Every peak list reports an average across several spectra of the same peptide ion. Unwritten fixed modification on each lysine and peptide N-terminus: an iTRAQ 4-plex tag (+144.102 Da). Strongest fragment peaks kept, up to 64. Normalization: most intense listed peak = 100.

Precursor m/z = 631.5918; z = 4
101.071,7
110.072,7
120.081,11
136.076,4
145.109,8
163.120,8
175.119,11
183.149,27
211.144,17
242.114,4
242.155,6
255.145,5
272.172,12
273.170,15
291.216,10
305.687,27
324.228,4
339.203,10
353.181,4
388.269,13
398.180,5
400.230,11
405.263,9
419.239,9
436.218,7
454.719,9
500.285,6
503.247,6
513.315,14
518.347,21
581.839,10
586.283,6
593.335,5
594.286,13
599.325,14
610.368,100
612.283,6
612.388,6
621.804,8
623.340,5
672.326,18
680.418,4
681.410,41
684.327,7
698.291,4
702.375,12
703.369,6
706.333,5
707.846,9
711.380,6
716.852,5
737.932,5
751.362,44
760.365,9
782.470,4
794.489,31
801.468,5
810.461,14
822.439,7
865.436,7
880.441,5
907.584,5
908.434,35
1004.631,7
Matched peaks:
y1+ 175.12
y2+ 272.17
y3+ 400.23
y4+ 513.32
y5+ 610.37
y5++ 305.69
y6+ 681.41
y7+ 794.49
y9+ 1004.63
b5++ 398.18
b6+ 908.43
b6++ 454.72
b7++ 503.25
b12++ 716.85
b13++ 760.37
b15++ 865.44
y2-NH3+ 255.15
y5-NH3+ 593.34
b6-H3PO4+ 810.46
b9-H2O++ 586.28
b10-H2O++ 621.80
b11-H2O++ 672.33
b12-H2O++ 707.85
b13-H3PO4++ 711.38
b13-H2O++ 751.36
a6+ 880.44
internal PL-CO 183.15
internal PL 211.14
internal PLL 324.23
internal PLQ 339.20
internal PPSA 353.18
imm(Q) 101.07
intact tag 145.11
Candidate peptides:
  TRS(+79.97)EPLPPSATASPLLAPLQPR (70%)
  T(+79.97)RSEPLPPSATASPLLAPLQPR (25%)

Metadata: Biological source: Mus musculus. Acquired with HCD fragmentation.